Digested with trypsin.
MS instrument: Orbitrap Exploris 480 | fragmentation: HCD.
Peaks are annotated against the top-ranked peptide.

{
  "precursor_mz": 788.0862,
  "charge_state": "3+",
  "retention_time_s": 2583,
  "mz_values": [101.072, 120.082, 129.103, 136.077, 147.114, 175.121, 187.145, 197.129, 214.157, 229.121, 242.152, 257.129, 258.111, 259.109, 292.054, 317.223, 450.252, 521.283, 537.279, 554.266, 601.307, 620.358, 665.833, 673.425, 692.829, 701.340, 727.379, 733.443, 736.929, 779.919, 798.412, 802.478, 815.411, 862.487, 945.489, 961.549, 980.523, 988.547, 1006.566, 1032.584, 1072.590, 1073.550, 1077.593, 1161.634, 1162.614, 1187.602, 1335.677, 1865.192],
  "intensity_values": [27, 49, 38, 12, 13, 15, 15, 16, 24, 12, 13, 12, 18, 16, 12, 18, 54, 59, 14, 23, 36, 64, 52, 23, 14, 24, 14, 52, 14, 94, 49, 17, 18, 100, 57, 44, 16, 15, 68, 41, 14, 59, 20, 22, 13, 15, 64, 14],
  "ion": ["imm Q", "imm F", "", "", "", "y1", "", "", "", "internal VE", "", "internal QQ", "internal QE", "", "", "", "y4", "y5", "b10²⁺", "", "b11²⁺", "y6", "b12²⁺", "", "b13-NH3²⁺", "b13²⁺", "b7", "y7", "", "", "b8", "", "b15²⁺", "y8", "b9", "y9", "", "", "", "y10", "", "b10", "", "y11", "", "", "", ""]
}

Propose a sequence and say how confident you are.
GGVVREEAFQQEAVELVAGFAR
Conf.: very likely
Other possibilities: none found

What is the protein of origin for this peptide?
TlyA family rRNA (Cytidine-2'-O)-methyltransferase (C3Y92_12480, A0A4P6HMP9, Solidesulfovibrio carbinolicus), residues 199 to 220.

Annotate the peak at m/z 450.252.
The peak at m/z 450.252 is the ion y4, which here means the last 4 residues (GFAR), charge 1+.